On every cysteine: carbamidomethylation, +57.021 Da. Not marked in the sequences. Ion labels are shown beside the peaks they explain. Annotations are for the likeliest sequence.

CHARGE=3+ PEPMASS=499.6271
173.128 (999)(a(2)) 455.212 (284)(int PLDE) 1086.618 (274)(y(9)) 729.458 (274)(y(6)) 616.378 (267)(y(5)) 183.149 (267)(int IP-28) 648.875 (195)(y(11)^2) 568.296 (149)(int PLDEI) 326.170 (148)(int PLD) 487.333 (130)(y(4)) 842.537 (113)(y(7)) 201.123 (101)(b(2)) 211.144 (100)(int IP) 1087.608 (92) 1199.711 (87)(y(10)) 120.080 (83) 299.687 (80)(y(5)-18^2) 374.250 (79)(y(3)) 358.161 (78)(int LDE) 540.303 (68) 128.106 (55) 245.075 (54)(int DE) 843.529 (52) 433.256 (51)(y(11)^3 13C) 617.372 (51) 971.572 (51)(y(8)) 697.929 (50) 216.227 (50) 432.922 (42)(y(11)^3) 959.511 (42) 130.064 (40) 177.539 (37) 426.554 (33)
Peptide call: SIPLDEIIEIARK - 99%
Molecular formula: C67H117N17O21 | Calculated monoisotopic mass: 1495.8610 Da | Matched intensity: 85% | Bonds covered: 9 of 12 | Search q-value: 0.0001 | Protein's organism: Aspergillus brasiliensis | Neutral mass: 1495.859 Da

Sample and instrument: Origin (species): Aspergillus brasiliensis CBS 101740. Sample conditions: strain: CBS 101740; material: conidia; treatment: pulsed light; dose: 1.24 J/cm2. Protein cleavage by trypsin. Note that the instrument was Q Exactive HF.